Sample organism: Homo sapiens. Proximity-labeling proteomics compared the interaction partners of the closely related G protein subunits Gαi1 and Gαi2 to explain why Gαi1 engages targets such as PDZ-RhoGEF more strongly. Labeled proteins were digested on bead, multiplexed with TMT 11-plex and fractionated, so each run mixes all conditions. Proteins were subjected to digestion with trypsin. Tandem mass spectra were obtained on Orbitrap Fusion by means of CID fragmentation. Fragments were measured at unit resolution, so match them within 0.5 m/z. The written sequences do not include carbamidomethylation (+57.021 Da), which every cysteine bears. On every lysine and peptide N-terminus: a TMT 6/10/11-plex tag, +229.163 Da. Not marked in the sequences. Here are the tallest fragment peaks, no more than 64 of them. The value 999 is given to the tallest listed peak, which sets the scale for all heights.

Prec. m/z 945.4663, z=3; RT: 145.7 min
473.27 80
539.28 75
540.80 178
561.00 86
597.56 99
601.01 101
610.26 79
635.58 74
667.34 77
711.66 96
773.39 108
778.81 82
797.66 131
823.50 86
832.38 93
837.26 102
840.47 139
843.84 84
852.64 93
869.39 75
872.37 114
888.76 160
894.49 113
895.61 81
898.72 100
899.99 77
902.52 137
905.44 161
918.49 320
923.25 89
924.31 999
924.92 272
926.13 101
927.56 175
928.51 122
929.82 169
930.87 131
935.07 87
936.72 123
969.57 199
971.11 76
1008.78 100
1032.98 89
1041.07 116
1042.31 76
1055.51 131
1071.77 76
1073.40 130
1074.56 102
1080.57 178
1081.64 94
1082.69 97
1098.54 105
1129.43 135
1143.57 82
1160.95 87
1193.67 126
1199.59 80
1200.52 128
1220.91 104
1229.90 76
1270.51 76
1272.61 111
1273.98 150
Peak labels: 539.28 -> y4, 610.26 -> y5 +A, 840.47 -> y7 +ET, 969.57 -> y8 +E, 1098.54 -> y9 +E, 1199.59 -> y10 +T, 1270.51 -> y11 +A, 971.11 -> y16++, 1229.90 -> y21++, 894.49 -> b6, 1080.57 -> b7 +W, 1193.67 -> b8 +I, 1273.98 -> b20++, 924.31 -> b14-H2O++, 895.61 -> b6 isotope, 1081.64 -> b7 isotope
ID: M(+15.99)FEAIGWILEEATEEETALHNR
Confidence in the match: near certain
Mods: oxidation on M1 | Monoisotopic mass: 2833.3796 Da | Mass error: -0.9 ppm | Intensity explained: 32% | Cleavages seen: 12 of 21 | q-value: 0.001 | Organism: Homo sapiens | Precursor neutral mass: 2833.377 Da